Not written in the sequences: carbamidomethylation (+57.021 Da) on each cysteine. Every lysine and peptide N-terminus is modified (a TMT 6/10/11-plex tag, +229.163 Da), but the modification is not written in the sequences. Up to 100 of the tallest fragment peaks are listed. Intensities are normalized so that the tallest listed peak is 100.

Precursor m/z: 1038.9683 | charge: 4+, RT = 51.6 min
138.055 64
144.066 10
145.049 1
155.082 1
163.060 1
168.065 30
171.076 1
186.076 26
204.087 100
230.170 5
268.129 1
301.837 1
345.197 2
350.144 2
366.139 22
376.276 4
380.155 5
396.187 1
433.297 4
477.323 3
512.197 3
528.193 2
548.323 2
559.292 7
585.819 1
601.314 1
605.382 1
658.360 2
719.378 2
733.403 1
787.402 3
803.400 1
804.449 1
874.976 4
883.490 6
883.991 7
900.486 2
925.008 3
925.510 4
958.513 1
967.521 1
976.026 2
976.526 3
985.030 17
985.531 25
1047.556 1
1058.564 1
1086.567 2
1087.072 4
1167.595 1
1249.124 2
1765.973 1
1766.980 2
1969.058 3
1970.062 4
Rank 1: DVDVELFNQTK with an N-glycan of about 2385 Da, composition not settled, taking the precursor as the M+2 isotope peak
Reliability: 90%
Other candidates: none
Ions assigned: y1 at 376.276, y2 at 477.323, y3 at 605.382, b1 at 345.197, b3 at 559.292, b4 at 658.360, b5 at 787.402, b6 at 900.486, b7 at 1047.556, HexNAc fragment oxonium at 138.055, HexNAc fragment oxonium at 144.066, HexNAc-2H2O oxonium at 168.065, HexNAc-H2O oxonium at 186.076, HexNAc oxonium at 204.087, HexHexNAc oxonium at 366.139, HexHexNAcFuc oxonium at 512.197, Hex2HexNAc oxonium at 528.193, Y0++ at 883.490, Y1++ at 985.030, Y2++ at 1086.567, Y3++ at 1167.595, Y0 at 1765.973, Y1 at 1969.058, intact tag at 230.170, Y0++ 13C at 883.991, Y1++ 13C at 985.531, Y2++ 13C at 1087.072, Y0 13C at 1766.980, Y1 13C at 1970.062

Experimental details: Species: Haliotis discus hannai. Sample conditions: run type: fraction series; material: cerebral ganglion; time of day: 00:00 (group D) and 12:00 (group L) mixed in TMT set. Enzyme used for proteolysis: trypsin. The mass spectrometer used was LTQ FT, with HCD as the fragmentation method.